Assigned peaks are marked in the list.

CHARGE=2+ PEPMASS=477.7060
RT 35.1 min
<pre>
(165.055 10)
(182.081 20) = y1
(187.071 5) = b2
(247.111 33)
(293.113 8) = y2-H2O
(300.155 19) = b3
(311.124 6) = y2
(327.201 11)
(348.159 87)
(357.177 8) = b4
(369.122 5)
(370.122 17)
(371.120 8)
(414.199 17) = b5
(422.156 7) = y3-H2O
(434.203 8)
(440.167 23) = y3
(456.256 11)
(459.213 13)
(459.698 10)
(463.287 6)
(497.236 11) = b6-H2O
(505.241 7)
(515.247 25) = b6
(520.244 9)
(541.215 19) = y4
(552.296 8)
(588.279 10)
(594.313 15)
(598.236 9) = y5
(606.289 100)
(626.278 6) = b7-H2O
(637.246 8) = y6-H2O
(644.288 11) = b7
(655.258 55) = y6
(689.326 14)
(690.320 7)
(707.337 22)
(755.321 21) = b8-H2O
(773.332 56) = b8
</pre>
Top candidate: GEIGGTEEY
Chance of being right: 0.99
Elemental formula: C40H59N9O18 | Mass error: -0.4 ppm | Share of listed intensity explained: 45% | Cleavages seen: 7 of 8 | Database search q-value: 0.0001 | Protein's organism: Homo sapiens | Measured neutral mass: 953.397 Da | Stretches of unproven order: G1-E2
Likely co-fragmented peptide: YAAQATTPM, 2+, precursor 477.22. Ions: 247.111 [y2], 348.159 [y3], 434.203 [b4], 505.241 [b5], 520.244 [y5], 606.289 [b6], 707.337 [b7]

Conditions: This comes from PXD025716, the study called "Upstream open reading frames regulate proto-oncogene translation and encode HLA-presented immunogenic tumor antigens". The sample was sourced from Homo sapiens. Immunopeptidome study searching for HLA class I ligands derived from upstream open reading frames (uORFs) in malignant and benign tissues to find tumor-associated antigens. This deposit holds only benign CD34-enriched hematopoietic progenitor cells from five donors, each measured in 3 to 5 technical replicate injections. Proteolytic digestion was not part of the sample preparation. Fragmentation | CID.